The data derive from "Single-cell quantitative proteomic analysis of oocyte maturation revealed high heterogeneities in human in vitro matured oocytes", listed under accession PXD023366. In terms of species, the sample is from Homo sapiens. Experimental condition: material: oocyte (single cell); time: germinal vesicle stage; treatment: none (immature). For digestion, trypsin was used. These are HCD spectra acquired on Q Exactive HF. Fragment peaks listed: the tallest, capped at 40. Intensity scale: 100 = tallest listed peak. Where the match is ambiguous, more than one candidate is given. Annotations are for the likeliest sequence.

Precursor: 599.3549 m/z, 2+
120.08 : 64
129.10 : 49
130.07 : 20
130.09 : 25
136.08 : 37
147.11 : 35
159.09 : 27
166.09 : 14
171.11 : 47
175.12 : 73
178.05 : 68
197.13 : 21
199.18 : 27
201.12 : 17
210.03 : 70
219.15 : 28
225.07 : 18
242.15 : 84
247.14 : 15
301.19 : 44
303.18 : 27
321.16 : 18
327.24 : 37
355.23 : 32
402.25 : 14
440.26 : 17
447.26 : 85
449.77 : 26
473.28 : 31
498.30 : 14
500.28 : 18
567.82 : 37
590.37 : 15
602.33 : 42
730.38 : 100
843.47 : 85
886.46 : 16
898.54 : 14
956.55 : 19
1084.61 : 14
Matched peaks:
171.11,b2
175.12,y1
242.15,b3
303.18,y3
327.24,a4
355.23,b4
402.25,y4
473.28,y5
602.33,y6
730.38,y7
843.47,y8
956.55,y9
1084.61,y11
Proposed peptides:
* LGALLQEAVGAR | 99%
Chemical formula: C52H92N16O16
Share of listed intensity explained: 42%
Bond coverage: 10 of 11
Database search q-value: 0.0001
Source protein: FHF complex subunit HOOK-interacting protein 2B (FHIP2B, Q86V87)
Organism: Homo sapiens